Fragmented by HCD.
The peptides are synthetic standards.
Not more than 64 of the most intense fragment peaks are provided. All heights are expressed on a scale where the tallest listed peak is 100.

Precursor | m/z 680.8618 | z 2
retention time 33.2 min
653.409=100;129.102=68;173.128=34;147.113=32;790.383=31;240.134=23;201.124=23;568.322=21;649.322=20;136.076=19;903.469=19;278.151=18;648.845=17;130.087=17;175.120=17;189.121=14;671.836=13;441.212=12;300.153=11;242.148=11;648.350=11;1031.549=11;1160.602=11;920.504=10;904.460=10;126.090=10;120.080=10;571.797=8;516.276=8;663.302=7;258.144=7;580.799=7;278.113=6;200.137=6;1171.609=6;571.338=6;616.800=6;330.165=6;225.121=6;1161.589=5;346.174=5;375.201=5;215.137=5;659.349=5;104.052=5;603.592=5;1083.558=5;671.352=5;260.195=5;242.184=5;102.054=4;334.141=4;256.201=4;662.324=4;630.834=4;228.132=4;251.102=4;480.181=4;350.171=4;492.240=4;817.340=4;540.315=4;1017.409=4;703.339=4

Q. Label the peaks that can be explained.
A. 102.054 E immonium; 104.052 M immonium; 129.102 y1-H2O; 130.087 y1-NH3; 136.076 Y immonium; 147.113 y1; 173.128 a2; 201.124 b2; 278.151 y2; 330.165 b3; 350.171 internal-SYV; 441.212 y3; 516.276 y8++; 571.338 b5; 571.797 y9-H2O++; 580.799 y9++; 703.339 y5; 790.383 y6; 903.469 y7; 920.504 b8; 1031.549 y8; 1083.558 b9; 1160.602 y9

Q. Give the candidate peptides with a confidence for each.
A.
- SLEKISYVYMK - 0.99

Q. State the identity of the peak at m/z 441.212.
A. The annotation at m/z 441.212 is y3, which stands for the last 3 residues (YMK), charge 1+.

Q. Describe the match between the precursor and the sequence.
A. The calculated m/z equals 680.8627; accordingly, the error equals -1.3 ppm.

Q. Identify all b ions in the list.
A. b2, b3, b5, b8 and b9.

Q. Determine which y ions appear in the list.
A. y1, y2, y3, y5, y6, y7, y8 and y9.